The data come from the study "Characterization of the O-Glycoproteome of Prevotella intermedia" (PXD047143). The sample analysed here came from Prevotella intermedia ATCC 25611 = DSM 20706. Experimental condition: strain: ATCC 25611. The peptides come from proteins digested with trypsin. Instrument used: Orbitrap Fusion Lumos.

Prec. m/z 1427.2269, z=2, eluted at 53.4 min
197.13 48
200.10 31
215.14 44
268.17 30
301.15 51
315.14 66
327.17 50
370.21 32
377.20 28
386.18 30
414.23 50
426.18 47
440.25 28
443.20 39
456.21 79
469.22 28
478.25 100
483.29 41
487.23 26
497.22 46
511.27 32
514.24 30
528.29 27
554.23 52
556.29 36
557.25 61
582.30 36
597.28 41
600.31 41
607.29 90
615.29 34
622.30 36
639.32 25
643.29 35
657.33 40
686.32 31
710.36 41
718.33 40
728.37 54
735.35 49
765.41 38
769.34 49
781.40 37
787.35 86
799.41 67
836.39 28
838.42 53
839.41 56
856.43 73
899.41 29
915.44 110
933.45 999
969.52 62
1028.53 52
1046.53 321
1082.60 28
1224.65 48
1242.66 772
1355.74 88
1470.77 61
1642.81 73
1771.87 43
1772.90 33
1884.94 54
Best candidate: LTAQWGAAGILEGDDIPVLPTQETTEK - very strong, 99%
Mods: none; Calculated monoisotopic mass: 2852.4444 Da; Error: -1.8 ppm; Matched intensity: 84%; Backbone bonds with an ion: 20 of 26; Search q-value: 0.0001
Identified fragments: y3+ (377.20) | y4+ (478.25) | y5+ (607.29) | y6+ (735.35) | y7+ (836.39) | y8+ (933.45) | y9+ (1046.53) | y11+ (1242.66) | y12+ (1355.74) | y13+ (1470.77) | y15+ (1642.81) | y16+ (1771.87) | y17+ (1884.94) | b2+ (215.14) | b4+ (414.23) | b5+ (600.31) | b6+ (657.33) | b7+ (728.37) | b8+ (799.41) | b9+ (856.43) | b10+ (969.52) | b11+ (1082.60) | y6-NH3+ (718.33) | y8-H2O+ (915.44) | y9-H2O+ (1028.53) | y11-H2O+ (1224.65) | b2-H2O+ (197.13) | b3-H2O+ (268.17) | b5-H2O+ (582.30) | b6-H2O+ (639.32) | b7-H2O+ (710.36) | b8-H2O+ (781.40) | b9-H2O+ (838.42) | b9-NH3+ (839.41) | AQ internal (200.10) | TAQ internal (301.15) | QW internal (315.14) | PTQ internal (327.17) | AQW internal (386.18) | LPTQ internal (440.25) | AQWG internal (443.20) | PTQE internal (456.21) | TAQW internal (487.23) | PTQET internal (557.25)